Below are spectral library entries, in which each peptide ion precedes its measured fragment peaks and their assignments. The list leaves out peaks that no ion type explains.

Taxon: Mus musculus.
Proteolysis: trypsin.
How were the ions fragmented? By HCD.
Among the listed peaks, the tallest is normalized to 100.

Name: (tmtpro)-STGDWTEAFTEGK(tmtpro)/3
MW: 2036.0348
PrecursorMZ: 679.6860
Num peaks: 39
120.081 44 immonium F
159.092 28 immonium W
201.087 3 int EA
203.103 9 int TE-CO
213.087 10 int TE-H2O
221.129 5 int FT-CO
231.098 17 int TE
231.113 7 int FT-H2O
249.124 7 int FT
302.135 4 int TEA
302.150 5 int AFT-H2O
305.214 4 intact tag
320.161 4 int AFT
360.714 3 y4-H2O^2
392.247 5 b1
434.249 5 y5-H2O^2
451.321 20 y1
493.295 3 b2
508.342 100 y2
550.317 6 b3
619.374 9 y3-H2O
637.385 51 y3
665.343 64 b4
673.682 3 precursor-H2O^3
720.421 3 y4-H2O
738.432 60 y4
851.423 46 b5
867.490 8 y5-H2O
885.501 22 y5
934.459 23 b6-H2O
938.529 4 y6-H2O
952.470 19 b6
956.538 7 y6
1053.518 3 a7
1063.502 4 b7-H2O
1081.513 34 b7
1124.556 3 a8
1152.550 41 b8
1299.620 5 b9
ID confidence: high

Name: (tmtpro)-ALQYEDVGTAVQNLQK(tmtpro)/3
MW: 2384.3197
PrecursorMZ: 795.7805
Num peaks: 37
136.076 33 immonium Y
200.140 4 int VQ-CO
227.067 4 int ED-H2O
228.134 10 int VQ
243.109 9 int QN
245.077 6 int ED
293.114 7 int YE
305.214 9 intact tag
329.182 4 int VGTA
342.178 5 int VQN
356.193 6 int QNL
376.252 18 b1
408.141 21 int YED
451.321 65 y1
489.336 26 b2
561.370 9 y2-H2O
562.353 21 y2-NH3
579.379 63 y2
617.395 84 b3
692.464 33 y3
780.459 29 b4
789.480 8 y4-NH3
806.507 40 y4
909.501 28 b5
917.539 23 y5-NH3
934.565 28 y5
1016.608 4 y6-NH3
1024.528 100 b6
1033.634 15 y6
1104.673 5 y7
1123.597 36 b7
1180.618 14 b8
1262.744 5 y9
1281.668 11 b9
1334.694 9 b10-H2O
1352.706 11 b10
1451.775 11 b11
ID confidence: high

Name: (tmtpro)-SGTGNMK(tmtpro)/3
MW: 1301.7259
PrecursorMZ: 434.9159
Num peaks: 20
172.072 6 int GN
291.684 2 y2^2
305.215 21 intact tag
364.252 2 a1
392.247 14 b1
431.258 3 b2-H2O
449.268 22 b2
451.320 100 y1
522.322 8 a3
532.306 8 b3-H2O
550.316 19 b3
579.342 2 a4
582.361 19 y2
589.327 4 b4-H2O
607.338 30 b4
679.377 8 y3-NH3
693.385 8 a5
703.370 3 b5-H2O
721.381 47 b5
736.399 11 y4-NH3
ID confidence: high

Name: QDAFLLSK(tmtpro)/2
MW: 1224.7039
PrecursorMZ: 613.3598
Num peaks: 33
120.081 49 immonium F
191.118 3 int AF-CO
216.098 3 a2
219.113 4 int AF
226.082 7 b2-H2O
227.066 7 b2-NH3
233.165 2 int FL-CO
244.093 21 b2
261.160 4 int FL
297.119 9 b3-H2O
298.104 7 b3-NH3
305.215 6 intact tag
315.130 35 b3
332.197 3 int AFL
334.140 11 int DAF
434.203 7 a4
444.188 9 b4-H2O
445.172 18 b4-NH3
447.224 7 int DAFL
451.320 34 y1
462.199 12 b4
538.352 100 y2
547.288 3 a5
557.272 5 b5-H2O
558.255 4 b5-NH3
575.283 5 b5
604.354 10 precursor-H2O^2
633.425 4 y3-H2O
651.436 84 y3
764.520 42 y4
911.588 19 y5
982.627 7 y6
1097.651 3 y7
ID confidence: high

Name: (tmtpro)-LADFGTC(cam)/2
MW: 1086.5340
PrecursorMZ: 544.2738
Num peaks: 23
120.081 29 immonium F
141.066 2 int GT-H2O
159.077 3 int GT
179.048 100 y1
262.086 8 y2-H2O
280.096 21 y2
305.215 5 intact tag
319.107 35 y3-H2O
337.118 3 y3
390.304 5 a1
418.299 17 b1
466.176 6 y4-H2O
489.336 12 b2
535.270 30 precursor-H2O^2
581.203 2 y5-H2O
604.363 83 b3
723.437 10 a4
751.432 36 b4
790.442 2 b5-H2O
808.453 47 b5
881.506 11 a6
891.490 12 b6-H2O
909.501 23 b6
ID confidence: high